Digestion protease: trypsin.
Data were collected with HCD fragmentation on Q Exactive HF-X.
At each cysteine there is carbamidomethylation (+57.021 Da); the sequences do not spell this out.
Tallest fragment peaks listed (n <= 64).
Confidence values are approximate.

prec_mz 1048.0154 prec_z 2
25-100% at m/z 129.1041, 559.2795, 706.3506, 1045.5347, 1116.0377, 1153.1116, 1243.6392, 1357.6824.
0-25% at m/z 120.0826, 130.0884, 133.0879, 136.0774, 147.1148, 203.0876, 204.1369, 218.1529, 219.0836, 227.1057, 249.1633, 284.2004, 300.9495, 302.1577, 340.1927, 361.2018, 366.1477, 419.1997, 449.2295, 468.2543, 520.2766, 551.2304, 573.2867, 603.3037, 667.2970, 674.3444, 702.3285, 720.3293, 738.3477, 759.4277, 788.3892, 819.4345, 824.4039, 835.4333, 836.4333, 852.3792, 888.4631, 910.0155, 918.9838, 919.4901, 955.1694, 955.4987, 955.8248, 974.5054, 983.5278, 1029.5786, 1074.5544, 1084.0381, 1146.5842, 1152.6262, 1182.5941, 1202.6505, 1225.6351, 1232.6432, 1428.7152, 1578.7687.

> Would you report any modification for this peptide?
Yes. Modification entry: oxidation on M6.

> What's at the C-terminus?
Lysine (K)

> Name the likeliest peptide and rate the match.
AMVFAM[+15.9949]ANPTPEIFPDEAK
Conf.: high

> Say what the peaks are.
immonium F = 120.0826, y1-H2O = 129.1041, y1-NH3 = 130.0884, y1 = 147.1148, b2 = 203.0876, y2 = 218.1529, internal-AM[+15.9949] = 219.0836, internal-PE = 227.1057, b3 = 302.1577, internal-PEI = 340.1927, b4 = 449.2295, y5 = 559.2795, b6-CH4SO = 603.3037, b6 = 667.2970, b7-CH4SO = 674.3444, y6 = 706.3506, b7-H2O = 720.3293, b7 = 738.3477, y14++ = 788.3892, y7 = 819.4345, b8 = 852.3792, y9 = 1045.5347, y10 = 1146.5842, y11-H2O = 1225.6351, y11 = 1243.6392, y12 = 1357.6824, y13 = 1428.7152

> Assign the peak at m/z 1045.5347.
The ion y9 gives the peak at m/z 1045.5347; it corresponds to the last 9 residues (PEIFPDEAK), charge 1+.

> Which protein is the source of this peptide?
NADP-dependent malic enzyme (RAK27_14050, A0AAW9K4X3, Carnobacterium maltaromaticum), residues 279 to 297.

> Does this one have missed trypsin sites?
Zero missed sites.

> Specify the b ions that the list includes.
b2, b3, b4, b6, b7 and b8.